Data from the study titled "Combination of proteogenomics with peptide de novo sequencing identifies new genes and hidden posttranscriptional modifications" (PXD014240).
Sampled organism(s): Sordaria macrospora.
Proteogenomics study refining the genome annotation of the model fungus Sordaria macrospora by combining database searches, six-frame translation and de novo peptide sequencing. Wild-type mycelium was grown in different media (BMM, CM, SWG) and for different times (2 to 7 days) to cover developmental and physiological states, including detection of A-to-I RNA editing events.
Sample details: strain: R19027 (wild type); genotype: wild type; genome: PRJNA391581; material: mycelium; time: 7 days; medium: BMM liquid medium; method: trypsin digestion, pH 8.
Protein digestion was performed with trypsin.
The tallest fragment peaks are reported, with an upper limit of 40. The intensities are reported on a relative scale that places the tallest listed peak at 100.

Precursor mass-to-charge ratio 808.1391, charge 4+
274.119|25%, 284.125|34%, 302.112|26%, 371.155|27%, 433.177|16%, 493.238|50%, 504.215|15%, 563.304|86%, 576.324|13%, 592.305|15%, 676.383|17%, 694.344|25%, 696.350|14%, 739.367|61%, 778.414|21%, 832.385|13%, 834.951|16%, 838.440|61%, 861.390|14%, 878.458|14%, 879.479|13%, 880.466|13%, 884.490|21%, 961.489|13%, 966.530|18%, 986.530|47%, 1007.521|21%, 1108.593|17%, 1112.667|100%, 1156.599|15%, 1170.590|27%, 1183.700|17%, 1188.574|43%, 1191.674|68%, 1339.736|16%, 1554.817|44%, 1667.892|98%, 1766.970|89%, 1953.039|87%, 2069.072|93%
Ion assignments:
- y5, 493.238
- y6, 592.305
- y7, 739.367
- y8, 838.440
- y9, 966.530
- y11, 1191.674
- y14, 1554.817
- y15, 1667.892
- y16, 1766.970
- y17, 1953.039
- b3-H2O, 284.125
- b4-H2O, 371.155
- int(SW), 274.119
- int(WD), 302.112
Hits:
#1 DVSSWDTENQDWVITDFPKKVFVGSSSR [high]
Molecular formula: C144H213N37O48
Precursor error: -2.8 ppm
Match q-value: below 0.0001
Species: Sordaria macrospora